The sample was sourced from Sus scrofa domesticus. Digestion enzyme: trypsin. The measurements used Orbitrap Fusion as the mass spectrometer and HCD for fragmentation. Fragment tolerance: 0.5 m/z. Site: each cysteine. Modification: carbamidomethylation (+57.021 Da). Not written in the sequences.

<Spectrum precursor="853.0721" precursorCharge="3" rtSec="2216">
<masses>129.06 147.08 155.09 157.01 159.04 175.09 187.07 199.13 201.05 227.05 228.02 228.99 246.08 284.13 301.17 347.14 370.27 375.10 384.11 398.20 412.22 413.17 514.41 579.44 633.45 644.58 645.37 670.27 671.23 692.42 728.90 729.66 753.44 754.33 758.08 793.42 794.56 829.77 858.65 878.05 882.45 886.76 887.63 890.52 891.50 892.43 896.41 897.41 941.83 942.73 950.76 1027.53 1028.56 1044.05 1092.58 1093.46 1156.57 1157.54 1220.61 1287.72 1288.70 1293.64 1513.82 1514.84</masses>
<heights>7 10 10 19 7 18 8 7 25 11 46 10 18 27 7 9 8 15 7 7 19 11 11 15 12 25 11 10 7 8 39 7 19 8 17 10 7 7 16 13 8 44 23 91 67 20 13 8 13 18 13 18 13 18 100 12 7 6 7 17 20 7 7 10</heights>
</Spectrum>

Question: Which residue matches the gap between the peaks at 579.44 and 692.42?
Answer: The peaks are 112.98 apart, matching leucine or isoleucine (L/I) with residue mass 113.08.

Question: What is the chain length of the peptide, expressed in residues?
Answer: Length: 25 residues.

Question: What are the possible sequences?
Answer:
1. SSAEPGEQGGGSPEPYHPTLGIYAR (confident, 98%)

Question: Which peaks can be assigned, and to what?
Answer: 579.44 [y(5)]; 692.42 [y(6)]; 793.42 [y(7)]; 890.52 [y(8)]; 1027.53 [y(9)]; 1287.72 [y(11)]; 644.58 [y(11)^2+]; 1513.82 [y(13)]; 829.77 [y(15)^2+]; 886.76 [y(17)^2+]; 950.76 [y(18)^2+]; 375.10 [b(4)]; 882.45 [b(10)-18]; 147.08 [a(2)]; 157.01 [b(2)-18 or y(1)-18]; 175.09 [y(1) or b(2)]; 228.02 [b(3)-18 or y(2)-18]; 246.08 [b(3) or y(2)]; 347.14 [a(4) or y(6)^2+]; 1028.56 [y(9) iso1]